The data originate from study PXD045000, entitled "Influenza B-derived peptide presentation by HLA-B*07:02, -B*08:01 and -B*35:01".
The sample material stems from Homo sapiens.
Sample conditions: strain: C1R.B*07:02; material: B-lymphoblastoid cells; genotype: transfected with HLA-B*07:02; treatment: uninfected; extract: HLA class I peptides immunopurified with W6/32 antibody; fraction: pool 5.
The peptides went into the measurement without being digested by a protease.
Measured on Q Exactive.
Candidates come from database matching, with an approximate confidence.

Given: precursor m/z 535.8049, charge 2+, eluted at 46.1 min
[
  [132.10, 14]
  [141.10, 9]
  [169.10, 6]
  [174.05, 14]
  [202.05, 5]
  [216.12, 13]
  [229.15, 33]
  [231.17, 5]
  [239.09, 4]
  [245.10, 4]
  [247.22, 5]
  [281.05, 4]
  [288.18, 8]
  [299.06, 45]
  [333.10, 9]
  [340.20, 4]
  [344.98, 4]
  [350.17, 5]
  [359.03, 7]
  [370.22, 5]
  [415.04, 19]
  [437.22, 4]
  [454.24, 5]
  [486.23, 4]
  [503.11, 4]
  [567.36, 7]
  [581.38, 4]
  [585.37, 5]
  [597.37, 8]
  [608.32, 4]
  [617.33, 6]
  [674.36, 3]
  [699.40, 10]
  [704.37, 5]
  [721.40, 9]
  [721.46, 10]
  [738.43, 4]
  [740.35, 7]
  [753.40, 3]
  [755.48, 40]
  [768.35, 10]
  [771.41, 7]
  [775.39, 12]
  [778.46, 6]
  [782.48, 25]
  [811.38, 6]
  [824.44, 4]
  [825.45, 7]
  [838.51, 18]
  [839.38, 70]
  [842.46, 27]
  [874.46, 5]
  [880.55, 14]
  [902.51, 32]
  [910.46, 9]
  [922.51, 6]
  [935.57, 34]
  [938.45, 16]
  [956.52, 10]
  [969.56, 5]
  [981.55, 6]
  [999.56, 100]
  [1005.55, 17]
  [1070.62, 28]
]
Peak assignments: y1 +L 132.10, y2 +P 229.15, y5 +RLS 585.37, y7 +GI 755.48, y8 +M(ox) 902.51, y9 +P 999.56, b2 +AP 169.10, b5 +M(ox)GI 486.23, b8 +RLS 842.46, y5-H2O 567.36, y8-CH4SO 838.51, y9-CH4SO 935.57, y9-H2O 981.55, b8-CH4SO 778.46, b8-H2O 824.44, a2 141.10
Candidate: APM(ox)GIRLSPL
Chance of being right: 99%
Chemical formula: C47H83N13O13S | Theoretical neutral mass: 1069.5954 Da | Explained intensity: 41% | Bonds covered: 6 of 9 | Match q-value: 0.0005 | From protein: Golgi-resident adenosine 3',5'-bisphosphate 3'-phosphatase (BPNT2, Q9NX62) | Location: 2-11 | Organism: Homo sapiens | Neutral mass: 1069.595 Da